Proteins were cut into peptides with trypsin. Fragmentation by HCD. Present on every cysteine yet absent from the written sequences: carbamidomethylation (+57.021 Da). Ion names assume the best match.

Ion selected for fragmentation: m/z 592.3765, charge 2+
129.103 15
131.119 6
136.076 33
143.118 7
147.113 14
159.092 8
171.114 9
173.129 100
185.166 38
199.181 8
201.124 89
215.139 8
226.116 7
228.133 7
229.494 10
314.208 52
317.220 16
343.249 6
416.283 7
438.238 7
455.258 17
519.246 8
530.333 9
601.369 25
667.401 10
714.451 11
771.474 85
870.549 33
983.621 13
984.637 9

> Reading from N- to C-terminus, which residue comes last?
K, that is, lysine.

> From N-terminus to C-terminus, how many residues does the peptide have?
Its length is 12 residues.

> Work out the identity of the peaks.
y1 147.113, y3 317.220, y4 416.283, y5 530.333, y6 601.369, y7 714.451, y8 771.474, y9 870.549, y10 983.621, b2 201.124, b3 314.208, y1-18 129.103, a2 173.129, internal-GI-28 143.118, internal-GI 171.114

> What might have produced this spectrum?
1) SILVGIANVLGK [99%]

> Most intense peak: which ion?
mz=173.129; ion=a2; description=the first 2 residues (SI), charge 1+, minus CO